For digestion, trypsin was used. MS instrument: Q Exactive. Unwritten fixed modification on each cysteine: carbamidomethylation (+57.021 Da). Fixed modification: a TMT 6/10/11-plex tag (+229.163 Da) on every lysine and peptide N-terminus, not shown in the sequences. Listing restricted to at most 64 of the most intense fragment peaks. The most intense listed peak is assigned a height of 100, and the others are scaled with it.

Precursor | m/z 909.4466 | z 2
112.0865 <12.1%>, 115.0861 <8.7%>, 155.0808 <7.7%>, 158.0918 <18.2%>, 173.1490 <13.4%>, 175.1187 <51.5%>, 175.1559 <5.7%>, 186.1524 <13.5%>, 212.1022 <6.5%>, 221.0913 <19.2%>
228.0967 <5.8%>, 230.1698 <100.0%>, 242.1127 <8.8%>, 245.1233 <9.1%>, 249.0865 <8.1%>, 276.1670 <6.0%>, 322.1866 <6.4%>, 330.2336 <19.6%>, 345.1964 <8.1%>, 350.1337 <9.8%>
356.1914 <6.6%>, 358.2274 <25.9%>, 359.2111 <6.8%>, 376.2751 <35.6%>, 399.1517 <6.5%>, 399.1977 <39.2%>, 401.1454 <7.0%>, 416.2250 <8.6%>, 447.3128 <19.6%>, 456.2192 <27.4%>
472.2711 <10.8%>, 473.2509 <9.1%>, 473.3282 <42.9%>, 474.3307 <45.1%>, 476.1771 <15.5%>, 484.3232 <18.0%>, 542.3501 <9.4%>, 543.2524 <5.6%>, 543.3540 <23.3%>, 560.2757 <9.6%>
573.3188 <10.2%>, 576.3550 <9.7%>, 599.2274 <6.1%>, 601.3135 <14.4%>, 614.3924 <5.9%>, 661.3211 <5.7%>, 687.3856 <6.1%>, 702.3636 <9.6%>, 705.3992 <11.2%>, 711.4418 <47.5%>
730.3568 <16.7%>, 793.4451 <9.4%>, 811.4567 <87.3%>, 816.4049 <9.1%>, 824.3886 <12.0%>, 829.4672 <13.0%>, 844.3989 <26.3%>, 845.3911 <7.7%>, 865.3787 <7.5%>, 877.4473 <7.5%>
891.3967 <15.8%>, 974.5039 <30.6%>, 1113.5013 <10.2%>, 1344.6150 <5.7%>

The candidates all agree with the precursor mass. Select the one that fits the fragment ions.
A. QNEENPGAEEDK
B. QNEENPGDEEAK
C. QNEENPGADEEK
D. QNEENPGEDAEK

Selected: B, QNEENPGDEEAK. Matched b and y fragment ions: 8 for A, 12 for B, 8 for C and 9 for D.

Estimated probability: 99%
Fragment annotation:
whole tag	230.1698
a1	330.2336
b1	358.2274
y1	376.2751
internal-PGDE	399.1517
y2	447.3128
b2	472.2711
a3	573.3188
y3	576.3550
internal-PGDEEA	599.2274
b3	601.3135
y4-H2O	687.3856
a4	702.3636
y4	705.3992
b4	730.3568
a5	816.4049
b5	844.3989
y6	877.4473
y7	974.5039
b8	1113.5013